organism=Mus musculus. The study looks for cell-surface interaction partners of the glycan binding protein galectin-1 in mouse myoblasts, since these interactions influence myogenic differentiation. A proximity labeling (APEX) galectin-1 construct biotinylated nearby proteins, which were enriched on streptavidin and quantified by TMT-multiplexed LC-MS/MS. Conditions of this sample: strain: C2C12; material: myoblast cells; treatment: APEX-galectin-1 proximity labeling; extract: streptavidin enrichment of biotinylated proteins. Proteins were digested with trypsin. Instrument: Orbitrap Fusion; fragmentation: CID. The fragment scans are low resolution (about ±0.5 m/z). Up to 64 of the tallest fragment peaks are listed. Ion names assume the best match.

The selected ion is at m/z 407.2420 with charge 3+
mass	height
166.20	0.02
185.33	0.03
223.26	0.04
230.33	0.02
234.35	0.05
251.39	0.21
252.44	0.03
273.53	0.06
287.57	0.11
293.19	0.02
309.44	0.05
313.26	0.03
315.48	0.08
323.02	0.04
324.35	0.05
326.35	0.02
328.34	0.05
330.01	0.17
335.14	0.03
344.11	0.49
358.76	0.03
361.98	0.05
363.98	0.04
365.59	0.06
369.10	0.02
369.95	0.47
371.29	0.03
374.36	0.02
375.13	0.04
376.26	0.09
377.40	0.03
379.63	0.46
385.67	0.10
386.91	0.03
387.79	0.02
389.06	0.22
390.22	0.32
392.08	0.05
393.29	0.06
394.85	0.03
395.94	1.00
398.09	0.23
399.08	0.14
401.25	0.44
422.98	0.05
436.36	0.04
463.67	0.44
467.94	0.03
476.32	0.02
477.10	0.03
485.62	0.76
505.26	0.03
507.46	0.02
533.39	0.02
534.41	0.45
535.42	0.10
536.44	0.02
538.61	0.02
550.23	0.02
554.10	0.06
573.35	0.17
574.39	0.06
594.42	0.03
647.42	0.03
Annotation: y1 (376.26) | y3 (534.41) | y4 (647.42) | y7^2 (485.62) | y8^3 (369.95) | b2 (251.39) | b4 (436.36) | b5 (573.35) | b5^2 (287.57) | b6^2 (344.11) | b7^2 (379.63) | y4-H2O^2 (315.48) | p-H2O^3 (401.25) | y1+i (377.40) | y3+i (535.42) | b5+i (574.39)
Match: LHGQHLASK(+229.16)
Probability correct: 98%
Modified residues: a TMT 6/10/11-plex tag on K9 | Chemical formula: C51[13C]4H91N16[15N]O14 | Precursor error: +0.5 ppm | Organism: Mus musculus | Residues the ladder does not order: G3-Q4